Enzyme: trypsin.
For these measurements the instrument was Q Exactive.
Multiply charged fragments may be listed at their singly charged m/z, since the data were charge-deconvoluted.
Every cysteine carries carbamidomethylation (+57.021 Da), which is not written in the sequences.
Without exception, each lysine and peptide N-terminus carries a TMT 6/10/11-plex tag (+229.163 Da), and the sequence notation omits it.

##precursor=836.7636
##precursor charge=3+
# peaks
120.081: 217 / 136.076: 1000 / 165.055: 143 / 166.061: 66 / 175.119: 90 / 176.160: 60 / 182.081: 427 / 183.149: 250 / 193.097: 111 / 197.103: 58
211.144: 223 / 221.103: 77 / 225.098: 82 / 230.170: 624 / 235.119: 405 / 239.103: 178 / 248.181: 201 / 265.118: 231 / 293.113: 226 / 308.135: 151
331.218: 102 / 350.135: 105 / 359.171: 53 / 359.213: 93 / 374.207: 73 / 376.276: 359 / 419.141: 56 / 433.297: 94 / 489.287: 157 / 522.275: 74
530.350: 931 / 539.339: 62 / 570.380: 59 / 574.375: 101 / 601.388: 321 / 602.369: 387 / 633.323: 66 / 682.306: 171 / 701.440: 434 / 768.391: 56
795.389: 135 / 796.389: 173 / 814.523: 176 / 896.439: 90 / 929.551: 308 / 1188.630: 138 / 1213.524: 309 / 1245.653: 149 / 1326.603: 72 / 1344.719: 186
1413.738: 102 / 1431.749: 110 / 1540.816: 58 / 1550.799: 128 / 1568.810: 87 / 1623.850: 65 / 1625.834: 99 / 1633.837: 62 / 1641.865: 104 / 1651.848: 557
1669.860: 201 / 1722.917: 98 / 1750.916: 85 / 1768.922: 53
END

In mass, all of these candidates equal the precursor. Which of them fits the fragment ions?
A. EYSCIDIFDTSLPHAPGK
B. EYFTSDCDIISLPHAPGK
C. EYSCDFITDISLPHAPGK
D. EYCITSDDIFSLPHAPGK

Answer: D

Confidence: very strong, 99%
Fragment matches: Imm-F = 120.081, Imm-Y = 136.076, tag ion = 230.170, a1+ = 331.218, b1+ = 359.213, y1+ = 376.276, TSDD internal = 419.141, y2+ = 433.297, b2+ = 522.275, y3+ = 530.350, y4+ = 601.388, b3+ = 682.306, b4+ = 795.389, b5+ = 896.439, b8+ = 1213.524, b9+ = 1326.603